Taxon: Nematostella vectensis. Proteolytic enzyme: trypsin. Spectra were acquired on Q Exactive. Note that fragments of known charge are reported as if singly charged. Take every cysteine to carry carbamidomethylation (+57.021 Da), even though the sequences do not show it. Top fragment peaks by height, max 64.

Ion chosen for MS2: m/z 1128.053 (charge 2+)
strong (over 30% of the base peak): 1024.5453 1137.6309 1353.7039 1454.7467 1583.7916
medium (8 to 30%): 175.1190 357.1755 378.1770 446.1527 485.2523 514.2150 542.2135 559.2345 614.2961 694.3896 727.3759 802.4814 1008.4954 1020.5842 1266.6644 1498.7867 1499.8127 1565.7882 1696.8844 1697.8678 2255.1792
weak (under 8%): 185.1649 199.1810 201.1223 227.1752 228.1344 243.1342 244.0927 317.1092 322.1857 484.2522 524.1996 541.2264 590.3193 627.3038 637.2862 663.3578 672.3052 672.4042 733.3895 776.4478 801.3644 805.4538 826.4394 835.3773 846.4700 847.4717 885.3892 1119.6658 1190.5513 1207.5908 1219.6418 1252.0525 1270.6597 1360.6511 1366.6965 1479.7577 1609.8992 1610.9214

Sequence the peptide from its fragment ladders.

The precursor's neutral mass is 2254.091 Da, given m/z 1128.053 and charge 2+.

y ladder as read from the C-terminus, with water plus a proton (19.018) as the base:
y1 175.1190: +156.1012 = R
y2 322.1857: +147.0667 = F
y3 485.2523: +163.0666 = Y
y4 614.2961: +129.0438 = E
y5 727.3759: +113.0798 = L/I
y6 826.4394: +99.0635 = V
y8 1024.5453: +198.1059 = a mass that would fit P + T
y9 1137.6309: +113.0856 = L/I
y10 1266.6644: +129.0335 = E
y11 1353.7039: +87.0395 = S
y12 1454.7467: +101.0428 = T
y13 1583.7916: +129.0449 = E
y14 1696.8844: +113.0928 = L/I
Whole peptide (MH+) minus the last y ion: 558.21 = a gap of unknown composition

From a start of one proton (1.007), the b ions read from the N-terminal end:
b(n) 317.1092: +316.1019 = a gap of unknown composition
b(n) 446.1527: +129.0435 = E
b(n) 559.2345: +113.0818 = L/I
b(n) 801.3644: +242.1299 = a mass that would fit E + L/I, or K + N

What the steps support is [316.1019 Da]ELLETSEL[198.1059 Da]VLEYFR; they leave the rest open. L stands for leucine or isoleucine, which have the same mass.

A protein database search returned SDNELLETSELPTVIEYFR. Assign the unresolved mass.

Gap 316.1019 -> SDN (316.102)
Gap 198.1059 -> PT (198.100)
Whole peptide: calculated 2254.101 Da, measured 2254.091.

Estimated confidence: 99%
Annotation: 175.1190 y1 | 199.1810 int LL-CO | 201.1223 int TV | 227.1752 int LL | 243.1342 int EL | 244.0927 int NE | 317.1092 b3 | 322.1857 y2 | 357.1755 int NEL | 446.1527 b4 | 485.2523 y3 | 541.2264 b5-H2O | 542.2135 b5-NH3 | 559.2345 b5 | 614.2961 y4 | 727.3759 y5 | 801.3644 b7 | 826.4394 y6 | 885.3892 b8-NH3 | 1024.5453 y8 | 1137.6309 y9 | 1266.6644 y10 | 1353.7039 y11 | 1454.7467 y12 | 1565.7882 y13-H2O | 1583.7916 y13 | 1696.8844 y14